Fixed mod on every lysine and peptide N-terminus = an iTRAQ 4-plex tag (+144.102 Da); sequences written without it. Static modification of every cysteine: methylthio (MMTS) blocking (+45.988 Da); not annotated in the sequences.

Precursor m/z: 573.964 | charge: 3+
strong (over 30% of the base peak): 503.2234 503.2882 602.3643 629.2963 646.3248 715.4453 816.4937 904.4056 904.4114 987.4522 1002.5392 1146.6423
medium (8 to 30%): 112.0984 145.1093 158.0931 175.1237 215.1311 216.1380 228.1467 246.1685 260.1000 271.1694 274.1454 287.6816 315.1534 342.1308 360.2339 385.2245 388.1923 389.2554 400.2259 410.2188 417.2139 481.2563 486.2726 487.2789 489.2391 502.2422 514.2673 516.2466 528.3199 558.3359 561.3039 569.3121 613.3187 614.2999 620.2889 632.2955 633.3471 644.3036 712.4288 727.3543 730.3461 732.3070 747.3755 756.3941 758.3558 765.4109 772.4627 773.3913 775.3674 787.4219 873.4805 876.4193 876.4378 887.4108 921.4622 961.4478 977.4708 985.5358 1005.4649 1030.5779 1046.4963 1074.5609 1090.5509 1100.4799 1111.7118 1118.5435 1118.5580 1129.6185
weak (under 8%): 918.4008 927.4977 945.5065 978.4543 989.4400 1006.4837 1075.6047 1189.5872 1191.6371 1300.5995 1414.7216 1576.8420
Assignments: intact tag = 145.1093; y1-NH3 = 158.0931; b4-NH3^2 = 315.1534; b2-NH3 = 385.2245; b5^2 = 388.1923; y3 = 389.2554; y4-NH3 = 486.2726; y4 = 503.2882; b3-NH3 = 514.2673; y5 = 602.3643; b4-NH3 = 629.2963; b4 = 646.3248; y6 = 715.4453; a5 = 747.3755; b5-NH3 = 758.3558; b12^2 = 773.3913; b5 = 775.3674; y7 = 816.4937; a6 = 876.4193; b6 = 904.4114; a7 = 977.4708; b7-H2O = 987.4522; b7 = 1005.4649; y9 = 1074.5609; a8 = 1090.5509; b8 = 1118.5435; y10 = 1189.5872
Possible sequences:
  TREDEETLVNTIR | 0.99
Modified residues: only the fixed ones
Chemical formula: C68[13C]3H122N21[15N]O27
Backbone bonds with an ion: 9 of 12
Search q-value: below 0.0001
From protein: site-specific DNA-methyltransferase (adenine-specific) (DN052_04240, A0A2W1KIG7)
Species: Acidithiobacillus ferrooxidans
Measured neutral mass: 1718.870 Da
Order taken from the database: T1-E3, T11-I12

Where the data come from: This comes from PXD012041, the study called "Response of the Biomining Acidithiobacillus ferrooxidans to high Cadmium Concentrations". The analysed material came from Acidithiobacillus ferrooxidans ATCC 53993. Experimental condition: strain: ATCC 53993; material: cells; itraq mix: control (114), adapted to 100 mM CdSO4 (115), 60 min shock in 75 mM CdSO4 (116). Proteins were cut into peptides with trypsin. The peptides were measured on TripleTOF 5600.